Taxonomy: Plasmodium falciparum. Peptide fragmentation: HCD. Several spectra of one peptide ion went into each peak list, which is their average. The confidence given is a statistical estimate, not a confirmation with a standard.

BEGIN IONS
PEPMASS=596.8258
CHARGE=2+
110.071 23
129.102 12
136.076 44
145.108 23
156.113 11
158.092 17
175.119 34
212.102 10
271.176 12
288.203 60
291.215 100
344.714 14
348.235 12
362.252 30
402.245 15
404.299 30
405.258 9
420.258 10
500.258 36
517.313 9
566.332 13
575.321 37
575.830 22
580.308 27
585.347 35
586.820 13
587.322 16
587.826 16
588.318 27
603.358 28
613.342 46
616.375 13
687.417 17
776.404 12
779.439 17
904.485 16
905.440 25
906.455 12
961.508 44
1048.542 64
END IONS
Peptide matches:
#1 [iTRAQ4plex]-SGPNIYELR (99%)
PTMs: an iTRAQ 4-plex tag on the N-terminus; Theoretical neutral mass: 1191.6370 Da; Stretches of unproven order: P3-N4
Assigned peaks:
175.119	y1
288.203	y2
580.308	y4
904.485	y7
961.508	y8
500.258	b4
613.342	b5
776.404	b6
905.440	b7
158.092	y1-NH3
271.176	y2-NH3
585.347	a5
212.102	int PN
136.076	immonium Y
145.108	whole tag
906.455	b7 isotope